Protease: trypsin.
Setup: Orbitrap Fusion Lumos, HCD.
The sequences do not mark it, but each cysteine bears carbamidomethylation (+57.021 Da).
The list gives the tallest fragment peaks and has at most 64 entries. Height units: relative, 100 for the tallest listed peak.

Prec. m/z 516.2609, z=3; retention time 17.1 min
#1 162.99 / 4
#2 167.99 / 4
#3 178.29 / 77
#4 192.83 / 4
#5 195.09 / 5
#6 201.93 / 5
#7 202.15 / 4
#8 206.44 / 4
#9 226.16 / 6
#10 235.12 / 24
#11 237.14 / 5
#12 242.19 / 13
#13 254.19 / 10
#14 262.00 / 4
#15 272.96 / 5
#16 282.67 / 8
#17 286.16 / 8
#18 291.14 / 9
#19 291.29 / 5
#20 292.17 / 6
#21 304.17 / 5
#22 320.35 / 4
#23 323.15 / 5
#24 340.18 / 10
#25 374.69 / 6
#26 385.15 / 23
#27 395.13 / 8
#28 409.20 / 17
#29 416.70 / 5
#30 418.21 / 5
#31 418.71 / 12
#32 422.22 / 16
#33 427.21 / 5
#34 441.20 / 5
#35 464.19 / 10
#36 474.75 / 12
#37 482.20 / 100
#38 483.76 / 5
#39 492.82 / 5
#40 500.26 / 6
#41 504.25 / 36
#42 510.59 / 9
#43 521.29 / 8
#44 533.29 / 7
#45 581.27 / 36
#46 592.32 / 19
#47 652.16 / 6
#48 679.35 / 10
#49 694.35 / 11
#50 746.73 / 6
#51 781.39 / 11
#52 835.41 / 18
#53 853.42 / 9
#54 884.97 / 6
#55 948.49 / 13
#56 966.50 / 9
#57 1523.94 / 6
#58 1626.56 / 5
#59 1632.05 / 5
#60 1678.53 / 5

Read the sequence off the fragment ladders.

The precursor at m/z 516.2609 with charge 3+ has a neutral mass of 1545.761 Da.

Here is the y series, read from the C-terminus and starting from water plus a proton (19.018):
y(n) 385.15: +366.13 = an unassigned stretch
y(n) 482.20: +97.05 = P
y(n) 581.27: +99.07 = V
y(n) 694.35: +113.08 = L/I
y(n) 781.39: +87.04 = S
Delta (MH+ - last y): 765.38 = an unassigned stretch

Stepping through the b ions from the N-terminus, beginning from a proton (1.007):
b2 195.09: +194.08 = perhaps G + H (order unknown)
b3 323.15: +128.06 = Q
b4 422.22: +99.07 = V
b5 521.29: +99.07 = V
b6 592.32: +71.03 = A
b7 679.35: +87.03 = S
b9 853.42: +174.07 = a gap consistent with S + S
b10 966.50: +113.08 = L/I

Across the two ladders, b 679.35 to the complement of y 781.39: 87.04 = S

The steps fix (194.08 Da)QVVASSSLVP(366.13 Da), where a mass stands for residues that they leave open. Each L may be isoleucine.

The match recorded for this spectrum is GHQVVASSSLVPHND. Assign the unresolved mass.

GH weighs 194.080, for the gap of 194.08.
HND weighs 366.129, for the gap of 366.13.
The peptide's calculated mass is 1545.754 Da.

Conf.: very high
Identified fragments: b2 = 195.09, PH internal = 235.12, y5(2+) = 291.14, b3 = 323.15, b7(2+) = 340.18, b8-H2O(2+) = 374.69, y3 = 385.15, b9-H2O(2+) = 418.21, b4 = 422.22, b9(2+) = 427.21, y4-H2O = 464.19, b10-H2O(2+) = 474.75, y4 = 482.20, b10(2+) = 483.76, b5-NH3 = 504.25, b5 = 521.29, b11(2+) = 533.29, y5 = 581.27, b6 = 592.32, b7 = 679.35, y6 = 694.35, y7 = 781.39, b9-H2O = 835.41, b9 = 853.42, b10-H2O = 948.49, b10 = 966.50